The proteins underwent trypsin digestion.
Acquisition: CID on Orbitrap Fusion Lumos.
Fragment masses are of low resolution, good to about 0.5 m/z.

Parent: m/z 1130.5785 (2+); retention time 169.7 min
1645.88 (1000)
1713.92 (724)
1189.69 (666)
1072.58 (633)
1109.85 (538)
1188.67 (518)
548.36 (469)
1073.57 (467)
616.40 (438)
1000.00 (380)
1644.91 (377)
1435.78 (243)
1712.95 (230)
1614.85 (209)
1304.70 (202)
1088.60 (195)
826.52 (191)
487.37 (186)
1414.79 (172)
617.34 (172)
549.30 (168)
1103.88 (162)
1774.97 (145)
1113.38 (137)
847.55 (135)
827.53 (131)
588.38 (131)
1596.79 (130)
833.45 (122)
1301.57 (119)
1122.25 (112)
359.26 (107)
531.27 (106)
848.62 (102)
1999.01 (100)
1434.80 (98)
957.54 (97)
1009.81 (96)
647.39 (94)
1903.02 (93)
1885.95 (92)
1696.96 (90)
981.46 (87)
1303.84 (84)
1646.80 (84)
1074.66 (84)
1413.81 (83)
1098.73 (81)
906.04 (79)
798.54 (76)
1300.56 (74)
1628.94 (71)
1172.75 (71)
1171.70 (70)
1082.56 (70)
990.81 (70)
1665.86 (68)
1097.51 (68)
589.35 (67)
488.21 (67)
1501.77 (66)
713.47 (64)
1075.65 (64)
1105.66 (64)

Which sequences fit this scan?
* [TMT6plex]-EQEPIMDNNISLVPFER - 99%

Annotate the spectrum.
359.26: b1 | 487.37: b2 | 488.21: b2 13C | 531.27: y4-NH3 | 548.36: y4 | 549.30: y4 13C | 588.38: a3 | 616.40: b3 | 617.34: b3 13C | 647.39: y5 | 713.47: b4 | 798.54: a5 | 826.52: b5 | 827.53: b5 13C | 847.55: y7 | 957.54: b6 | 1072.58: b7 | 1073.57: b7 13C | 1074.66: y9 | 1075.65: y9 13C | 1171.70: y10-NH3 | 1188.67: y10 | 1300.56: b9 | 1303.84: y11 | 1413.81: b10 | 1434.80: y12 | 1596.79: b12-NH3 | 1644.91: y14 | 1712.95: b13

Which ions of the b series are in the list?
b1, b2, b3, b4, b5, b6, b7, b9, b10 and b13.